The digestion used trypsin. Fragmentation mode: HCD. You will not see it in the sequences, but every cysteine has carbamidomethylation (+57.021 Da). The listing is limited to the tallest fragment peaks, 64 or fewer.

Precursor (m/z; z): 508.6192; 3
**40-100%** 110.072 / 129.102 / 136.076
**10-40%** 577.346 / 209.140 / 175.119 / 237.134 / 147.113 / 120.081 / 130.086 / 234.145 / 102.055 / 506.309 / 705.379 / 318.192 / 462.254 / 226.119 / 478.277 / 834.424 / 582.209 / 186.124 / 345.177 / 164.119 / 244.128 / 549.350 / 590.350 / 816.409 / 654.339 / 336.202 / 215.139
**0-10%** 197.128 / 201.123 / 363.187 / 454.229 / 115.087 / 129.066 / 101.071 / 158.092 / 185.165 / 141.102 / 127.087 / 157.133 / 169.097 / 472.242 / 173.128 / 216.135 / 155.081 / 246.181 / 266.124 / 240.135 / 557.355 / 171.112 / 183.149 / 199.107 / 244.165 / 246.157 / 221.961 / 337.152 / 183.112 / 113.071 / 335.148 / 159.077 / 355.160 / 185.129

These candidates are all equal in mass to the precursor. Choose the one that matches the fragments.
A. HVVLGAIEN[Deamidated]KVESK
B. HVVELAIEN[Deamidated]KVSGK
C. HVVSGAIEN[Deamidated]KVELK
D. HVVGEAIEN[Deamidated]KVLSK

Answer: A
The b and y ion matches total 11 for A, 3 for B, 3 for C and 4 for D.

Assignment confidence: high
Labelled peaks:
- 101.071: int. GA-CO
- 102.055: immonium E
- 110.072: immonium H
- 129.066: int. GA
- 129.102: y1-H2O+
- 130.086: y1-NH3+
- 147.113: y1+
- 157.133: int. AI-CO
- 171.112: int. LG
- 185.129: int. AI
- 209.140: a2+
- 216.135: y2-H2O+
- 234.145: y2+
- 237.134: b2+
- 244.128: int. N[Deamidated]K
- 318.192: b3-H2O+
- 336.202: b3+
- 345.177: y3-H2O+
- 363.187: y3+
- 462.254: y4+
- 472.242: int. EN[Deamidated]KV
- 506.309: b5+
- 549.350: a6+
- 577.346: b6+
- 590.350: y5+
- 705.379: y6+
- 816.409: y7-H2O+
- 834.424: y7+